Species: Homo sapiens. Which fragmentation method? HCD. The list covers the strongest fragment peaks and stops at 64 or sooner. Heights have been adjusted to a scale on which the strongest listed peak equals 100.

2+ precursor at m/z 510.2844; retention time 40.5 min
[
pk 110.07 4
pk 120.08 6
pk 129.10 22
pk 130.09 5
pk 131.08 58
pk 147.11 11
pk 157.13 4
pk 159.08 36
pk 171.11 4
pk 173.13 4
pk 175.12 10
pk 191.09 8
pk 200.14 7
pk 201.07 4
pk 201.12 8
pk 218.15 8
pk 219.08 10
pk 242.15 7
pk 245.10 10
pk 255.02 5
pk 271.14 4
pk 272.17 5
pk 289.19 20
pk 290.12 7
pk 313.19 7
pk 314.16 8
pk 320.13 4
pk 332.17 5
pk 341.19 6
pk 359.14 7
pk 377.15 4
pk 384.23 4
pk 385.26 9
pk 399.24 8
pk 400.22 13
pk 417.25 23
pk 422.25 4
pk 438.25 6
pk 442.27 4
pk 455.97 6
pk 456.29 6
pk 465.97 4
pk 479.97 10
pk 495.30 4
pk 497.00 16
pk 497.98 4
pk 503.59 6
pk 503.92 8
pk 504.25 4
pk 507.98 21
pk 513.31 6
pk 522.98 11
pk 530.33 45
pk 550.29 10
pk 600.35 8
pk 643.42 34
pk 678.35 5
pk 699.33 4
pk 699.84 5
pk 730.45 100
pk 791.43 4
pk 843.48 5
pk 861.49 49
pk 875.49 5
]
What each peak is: y1 +K = 147.11 | y2 +A = 218.15 | y3 +A = 289.19 | y4 +Q = 417.25 | y5 +I = 530.33 | y6 +L = 643.42 | y7 +S = 730.45 | y8 +M = 861.49 | b2 +SA = 159.08 | b3 +M = 290.12 | b4 +S = 377.15 | y1-H2O = 129.10 | y1-NH3 = 130.09 | y2-H2O = 200.14 | y2-NH3 = 201.12 | y4-H2O = 399.24 | y4-NH3 = 400.22 | y5-NH3 = 513.31 | y8-H2O = 843.48 | y8-H2O++ = 422.25 | b4-H2O = 359.14 | a2 = 131.08 | internal-MS-CO = 191.09 | internal-MS-H2O = 201.07 | internal-MS = 219.08 | internal-IQ = 242.15 | internal-QAA = 271.14 | internal-IQA = 313.19 | internal-MSL-H2O = 314.16 | internal-MSL = 332.17 | internal-IQAA = 384.23 | internal-SLIQ = 442.27
Likeliest peptide: SAMSLIQAAK
Assignment confidence: 0.99
PTMs: none
Molecular formula: C43H78N12O14S
Calculated mass: 1018.5481 Da
Precursor error: +6.0 ppm
Neutral mass: 1018.554 Da
Order taken from the database: S1-A2